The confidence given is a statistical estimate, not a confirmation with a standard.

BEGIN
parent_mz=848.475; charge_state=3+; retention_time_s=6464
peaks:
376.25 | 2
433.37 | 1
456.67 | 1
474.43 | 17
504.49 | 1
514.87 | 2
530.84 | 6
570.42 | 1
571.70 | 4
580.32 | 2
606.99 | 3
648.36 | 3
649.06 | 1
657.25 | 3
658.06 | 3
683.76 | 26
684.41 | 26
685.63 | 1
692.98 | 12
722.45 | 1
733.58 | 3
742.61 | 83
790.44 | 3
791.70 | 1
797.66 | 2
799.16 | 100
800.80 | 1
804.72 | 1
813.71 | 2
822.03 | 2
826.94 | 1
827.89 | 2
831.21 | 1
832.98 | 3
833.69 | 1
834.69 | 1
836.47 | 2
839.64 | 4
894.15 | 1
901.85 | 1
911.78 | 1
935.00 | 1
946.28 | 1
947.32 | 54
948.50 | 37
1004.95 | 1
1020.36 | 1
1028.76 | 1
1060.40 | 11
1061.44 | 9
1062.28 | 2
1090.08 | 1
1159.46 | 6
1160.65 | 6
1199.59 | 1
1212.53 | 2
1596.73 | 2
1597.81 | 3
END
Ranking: {"(tmt)-EIADLGEALATAVIPQW(diox)QK(tmt)": "90%"}
Molecular formula: C109[13C]8H189N25[15N]2O35; Explained intensity: 78%; Bonds covered: 5 of 18; Protein match: Alanine--tRNA ligase, cytoplasmic (Aars1, Q8BGQ7); Location: 794-812; Taxon: Mus musculus; Precursor neutral mass: 2542.403 Da; Stretches of unproven order: E1-D4, L5-A12, P15-Q18
Peaks accounted for: {"b(14)^2": 799.16, "b(13)^2": 742.61, "y(5)": 947.32, "y(5)+i": 948.50, "b(12)-H2O^2": 683.76, "y(5)^2": 474.43, "b(12)^2 or y(10)-H2O^2": 692.98, "y(6)": 1060.40, "y(6)+i": 1061.44, "y(7)": 1159.46, "y(6)^2": 530.84, "b(11)-H2O^2": 648.36, "b(4)": 658.06, "b(14)": 1596.73, "y(1)": 376.25}

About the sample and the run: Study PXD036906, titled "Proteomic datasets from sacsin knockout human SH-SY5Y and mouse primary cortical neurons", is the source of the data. The biological source of the sample is Mus musculus. The proteins had been digested by trypsin. Fragmented using CID. Fragment masses are of low resolution, good to about 0.5 m/z.